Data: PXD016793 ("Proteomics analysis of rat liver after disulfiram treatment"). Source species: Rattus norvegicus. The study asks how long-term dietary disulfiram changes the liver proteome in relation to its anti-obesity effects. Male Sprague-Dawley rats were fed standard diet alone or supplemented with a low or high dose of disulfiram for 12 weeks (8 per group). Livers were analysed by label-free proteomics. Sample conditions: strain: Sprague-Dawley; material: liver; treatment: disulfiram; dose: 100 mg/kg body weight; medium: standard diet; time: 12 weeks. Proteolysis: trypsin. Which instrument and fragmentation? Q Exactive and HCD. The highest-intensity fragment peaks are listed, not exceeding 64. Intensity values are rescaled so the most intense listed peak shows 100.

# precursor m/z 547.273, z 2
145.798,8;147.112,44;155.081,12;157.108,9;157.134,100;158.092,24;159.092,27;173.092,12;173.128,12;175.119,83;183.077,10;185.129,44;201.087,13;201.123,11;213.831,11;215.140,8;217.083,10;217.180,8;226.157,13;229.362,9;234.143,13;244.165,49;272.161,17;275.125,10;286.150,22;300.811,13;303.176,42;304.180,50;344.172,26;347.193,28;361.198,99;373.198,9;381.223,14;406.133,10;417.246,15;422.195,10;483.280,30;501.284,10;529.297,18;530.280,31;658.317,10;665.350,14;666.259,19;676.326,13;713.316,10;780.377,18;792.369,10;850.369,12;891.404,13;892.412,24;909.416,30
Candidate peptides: {"ALEDFHHPK": "99%"}
Theoretical neutral mass: 1092.5352 Da
Share of listed intensity explained: 31%
Bond coverage: 6 of 8
Protein: Hydroxylysine kinase (Hykk, A6J4N2)
Taxon: Rattus norvegicus
Residues whose order the peaks leave open: A1-L2, F5-H6
Fragment annotation: 147.112 y1; 157.134 a2; 185.129 b2; 244.165 y2; 381.223 y3; 422.195 internal-FHH; 665.350 y5; 713.316 b6; 780.377 y6; 850.369 b7; 891.404 y7-H2O; 909.416 y7